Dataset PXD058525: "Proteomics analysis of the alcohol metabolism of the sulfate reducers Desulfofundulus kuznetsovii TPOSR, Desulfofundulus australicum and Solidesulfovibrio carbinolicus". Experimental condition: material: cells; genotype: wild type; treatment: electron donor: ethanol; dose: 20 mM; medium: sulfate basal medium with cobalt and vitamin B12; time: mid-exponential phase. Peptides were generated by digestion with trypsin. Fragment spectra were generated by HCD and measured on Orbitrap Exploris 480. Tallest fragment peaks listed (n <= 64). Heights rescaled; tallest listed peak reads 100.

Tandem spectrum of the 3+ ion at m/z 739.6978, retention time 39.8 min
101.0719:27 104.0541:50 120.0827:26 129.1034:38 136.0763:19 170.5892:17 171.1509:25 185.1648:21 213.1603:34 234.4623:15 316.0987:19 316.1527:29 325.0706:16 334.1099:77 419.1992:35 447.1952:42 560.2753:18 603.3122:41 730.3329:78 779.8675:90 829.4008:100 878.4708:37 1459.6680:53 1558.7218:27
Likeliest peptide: MSDLIVVGYDDMFKAEEVR - 90%
Mods: none
Error: +10.0 ppm
Order not shown by the fragments: M1-D3, G8-M12, F13-K14, A15-R19
Annotation: 104.0541: imm. M, 120.0827: imm. F, 136.0763: imm. Y, 185.1648: internal IV-28, 213.1603: internal IV, 316.0987: b3-18, 316.1527: internal SDL, 334.1099: b3, 419.1992: a4, 447.1952: b4, 560.2753: b5, 603.3122: y5, 730.3329: y12^2+, 779.8675: y13^2+, 829.4008: y14^2+, 878.4708: y7, 1459.6680: y12, 1558.7218: y13